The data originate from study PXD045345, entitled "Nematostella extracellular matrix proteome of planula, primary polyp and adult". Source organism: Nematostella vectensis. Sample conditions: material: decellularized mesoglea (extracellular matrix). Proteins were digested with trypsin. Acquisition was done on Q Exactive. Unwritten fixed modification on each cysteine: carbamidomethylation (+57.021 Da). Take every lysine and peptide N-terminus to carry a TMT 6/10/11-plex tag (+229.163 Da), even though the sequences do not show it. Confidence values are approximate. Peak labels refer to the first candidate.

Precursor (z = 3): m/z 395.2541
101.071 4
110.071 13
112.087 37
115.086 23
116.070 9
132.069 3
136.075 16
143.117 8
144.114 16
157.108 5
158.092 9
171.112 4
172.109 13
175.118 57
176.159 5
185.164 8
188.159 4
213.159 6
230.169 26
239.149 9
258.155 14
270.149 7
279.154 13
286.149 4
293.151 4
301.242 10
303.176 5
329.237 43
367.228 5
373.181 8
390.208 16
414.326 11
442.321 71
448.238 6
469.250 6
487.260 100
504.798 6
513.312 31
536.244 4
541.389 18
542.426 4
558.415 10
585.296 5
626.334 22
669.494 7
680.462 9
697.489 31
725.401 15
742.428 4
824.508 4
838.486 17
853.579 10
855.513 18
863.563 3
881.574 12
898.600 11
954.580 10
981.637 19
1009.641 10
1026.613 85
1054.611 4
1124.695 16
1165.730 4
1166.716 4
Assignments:
- 175.12: y1
- 303.18: y2
- 390.21: y3
- 487.26: y4
- 742.43: y6
- 855.51: y7
- 329.24: b1
- 442.32: b2
- 541.39: b3
- 697.49: b4
- 881.57: b6
- 157.11: y1-18
- 158.09: y1-17
- 286.15: y2-17
- 373.18: y3-17
- 469.25: y4-18
- 626.33: y5-17
- 725.40: y6-17
- 838.49: y7-17
- 680.46: b4-17
- 863.56: b6-18
- 301.24: a1
- 414.33: a2
- 669.49: a4
- 853.58: a6
- 185.16: int IV-28
- 213.16: int IV
- 101.07: Q immonium
- 112.09: R-17 immonium
- 230.17: intact tag
Plausible peptides:
- VIVRPSQR (99%)
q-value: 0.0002; Organism: Nematostella vectensis